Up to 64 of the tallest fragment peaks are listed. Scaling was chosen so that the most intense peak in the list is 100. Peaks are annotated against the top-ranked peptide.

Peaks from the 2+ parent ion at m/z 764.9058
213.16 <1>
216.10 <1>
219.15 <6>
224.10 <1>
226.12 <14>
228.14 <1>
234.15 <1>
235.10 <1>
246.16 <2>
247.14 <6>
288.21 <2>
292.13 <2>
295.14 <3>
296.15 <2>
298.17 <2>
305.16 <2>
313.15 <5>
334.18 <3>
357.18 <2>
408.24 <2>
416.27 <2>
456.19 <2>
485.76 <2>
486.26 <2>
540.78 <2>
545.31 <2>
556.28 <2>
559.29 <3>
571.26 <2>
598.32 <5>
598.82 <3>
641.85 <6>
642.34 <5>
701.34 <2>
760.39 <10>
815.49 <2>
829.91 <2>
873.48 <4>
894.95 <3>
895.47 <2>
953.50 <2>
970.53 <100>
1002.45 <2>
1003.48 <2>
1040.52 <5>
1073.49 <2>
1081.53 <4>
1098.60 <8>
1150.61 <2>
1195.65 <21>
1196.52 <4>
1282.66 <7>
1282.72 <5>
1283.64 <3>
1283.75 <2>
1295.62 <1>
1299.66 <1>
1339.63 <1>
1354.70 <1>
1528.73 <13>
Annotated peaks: {"219.15": "a2", "226.12": "internal PQ", "247.14": "b2", "288.21": "y2", "334.18": "b3", "416.27": "y3", "485.76": "y8++", "545.31": "y4", "559.29": "b5", "598.32": "y10++", "760.39": "y6", "873.48": "y7", "953.50": "y8-NH3", "970.53": "y8", "1098.60": "y9", "1195.65": "y10", "1282.66": "y11", "1354.70": "b12"}
Proposed peptides:
  VFSPQPLSQEQLR 99%
Modified residues: none
Elemental formula: C68H109N19O21
Error: -4.9 ppm
Cleavages seen: 10 of 12
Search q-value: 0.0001
Observed mass: 1527.797 Da

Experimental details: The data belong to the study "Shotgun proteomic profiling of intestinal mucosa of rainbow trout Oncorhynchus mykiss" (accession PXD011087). The sample comes from Oncorhynchus mykiss. The sample: material: posterior intestinal mucosa; treatment: mock exposure (sterile tryptic soya broth); time: 3 days post exposure; extract: FASP tryptic digest. Proteins were digested with trypsin. Measured on TripleTOF 5600.